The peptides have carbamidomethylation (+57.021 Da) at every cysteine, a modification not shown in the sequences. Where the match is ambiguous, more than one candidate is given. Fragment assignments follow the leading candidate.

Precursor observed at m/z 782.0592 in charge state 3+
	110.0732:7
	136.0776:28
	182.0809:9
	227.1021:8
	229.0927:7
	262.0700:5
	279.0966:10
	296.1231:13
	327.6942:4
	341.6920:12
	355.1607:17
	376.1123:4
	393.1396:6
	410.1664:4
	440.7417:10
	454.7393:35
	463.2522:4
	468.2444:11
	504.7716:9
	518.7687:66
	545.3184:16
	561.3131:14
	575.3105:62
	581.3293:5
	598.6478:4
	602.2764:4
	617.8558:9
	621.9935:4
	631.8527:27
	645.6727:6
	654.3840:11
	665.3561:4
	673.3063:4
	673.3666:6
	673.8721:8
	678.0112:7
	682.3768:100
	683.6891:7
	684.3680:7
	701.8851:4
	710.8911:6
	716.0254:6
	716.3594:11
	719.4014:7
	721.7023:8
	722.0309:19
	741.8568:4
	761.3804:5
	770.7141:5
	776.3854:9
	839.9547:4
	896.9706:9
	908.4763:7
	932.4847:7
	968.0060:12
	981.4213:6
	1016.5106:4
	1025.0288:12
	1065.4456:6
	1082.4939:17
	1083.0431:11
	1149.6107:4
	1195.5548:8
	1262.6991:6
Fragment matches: y1 = 182.08, y2 = 296.12, y3 = 410.17, y9 = 981.42, y11 = 1195.55, b4 = 545.32, b5 = 682.38, b5(2+) = 341.69, b7 = 908.48, b7(2+) = 454.74, b8(2+) = 518.77, b9 = 1149.61, b9(2+) = 575.31, b10 = 1262.70, b10(2+) = 631.85, b12(2+) = 710.89, b15(2+) = 896.97, b16(2+) = 932.48, b17(2+) = 968.01, b18(2+) = 1025.03, y2-17 = 279.10, y3-17 = 393.14, y10-17 = 1065.45, b5-17 = 665.36, b11-18(2+) = 673.37, b12-18(2+) = 701.89, b18-17(2+) = 1016.51, a5 = 654.38, precursor-17(3+) = 776.39, int PE = 227.10, int NN = 229.09, int PEQ = 355.16, int PEQL = 468.24, int PEQLI = 581.33, immonium H = 110.07, immonium Y = 136.08, b11-18(2+) isotope = 673.87
Best candidate: RQLFHPEQLITGKEDAANNY
Confidence in the match: 70%
Other candidates: RQIFHPEQLITGKEDAANNY [30%]
The I/L forms fit the peaks equally well.
Measured neutral mass: 2343.156 Da

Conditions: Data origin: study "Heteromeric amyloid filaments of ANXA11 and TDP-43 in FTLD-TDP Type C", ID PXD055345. Sample organism: Homo sapiens. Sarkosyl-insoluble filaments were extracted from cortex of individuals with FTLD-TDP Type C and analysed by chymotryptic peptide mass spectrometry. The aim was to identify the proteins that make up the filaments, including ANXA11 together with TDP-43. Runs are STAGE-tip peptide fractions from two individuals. Sample details: material: prefrontal cortex, sarkosyl-insoluble filament extract; clinical group: FTLD-TDP type C; extract: sarkosyl-insoluble, chymotrypsin digest; fraction: 1. Digestion: chymotrypsin. Fragmentation: HCD; instrument: Q Exactive Plus.